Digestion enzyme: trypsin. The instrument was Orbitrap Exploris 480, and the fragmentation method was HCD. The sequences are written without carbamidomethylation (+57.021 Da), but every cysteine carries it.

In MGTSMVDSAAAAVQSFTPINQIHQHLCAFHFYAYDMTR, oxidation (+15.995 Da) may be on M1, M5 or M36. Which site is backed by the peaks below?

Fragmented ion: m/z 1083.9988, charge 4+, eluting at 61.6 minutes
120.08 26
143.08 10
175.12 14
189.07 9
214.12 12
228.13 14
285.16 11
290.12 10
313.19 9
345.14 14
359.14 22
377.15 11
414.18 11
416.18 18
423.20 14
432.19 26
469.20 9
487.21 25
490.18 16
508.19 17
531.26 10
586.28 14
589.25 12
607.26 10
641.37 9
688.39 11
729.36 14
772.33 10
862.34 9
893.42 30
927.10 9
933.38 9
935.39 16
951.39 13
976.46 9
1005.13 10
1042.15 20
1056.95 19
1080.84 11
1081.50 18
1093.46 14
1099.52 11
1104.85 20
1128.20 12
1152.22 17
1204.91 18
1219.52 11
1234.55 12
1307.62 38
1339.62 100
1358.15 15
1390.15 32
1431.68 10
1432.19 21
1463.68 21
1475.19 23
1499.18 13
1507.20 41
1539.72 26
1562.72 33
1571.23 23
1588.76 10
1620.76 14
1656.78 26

Putting the modification on M36 matches y21++ at 1339.62, y22++ at 1390.15 and y24++ at 1507.20; putting it on M5 does not. On the basis of y21++ at 1339.62, y22++ at 1390.15 and y24++ at 1507.20, the site that fits is M36, not M1. The site turns out to be M36: MGTSMVDSAAAAVQSFTPINQIHQHLCAFHFYAYDM(ox)TR.

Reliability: very high, 99%
Marked peaks: 175.12 = y1; 423.20 = y3; 772.33 = y6; 935.39 = y7; 1219.52 = y9; 1056.95 = y16++; 1234.55 = y19++; 1339.62 = y21++; 893.42 = y21+++; 1390.15 = y22++; 927.10 = y22+++; 1463.68 = y23++; 1507.20 = y24++; 1005.13 = y24+++; 1571.23 = y25++; 1620.76 = y26++; 1080.84 = y26+++; 1128.20 = y28+++; 189.07 = b2; 290.12 = b3; 377.15 = b4; 508.19 = b5; 607.26 = b6; 951.39 = b10; 1093.46 = b12; 1307.62 = y21-CH4SO++; 1358.15 = y22-CH4SO++; 1431.68 = y23-CH4SO++; 1562.72 = y25-NH3++; 1588.76 = y26-CH4SO++; 359.14 = b4-H2O; 490.18 = b5-H2O; 589.25 = b6-H2O; 862.34 = b9-H2O; 933.38 = b10-H2O; 1475.19 = b28-H2O++; 143.08 = int AA; 214.12 = int AAA; 228.13 = int VQ; 285.16 = int AAAA; 313.19 = int AAAV; 345.14 = int DSAA; 120.08 = immonium F; 1432.19 = y23-CH4SO++ iso1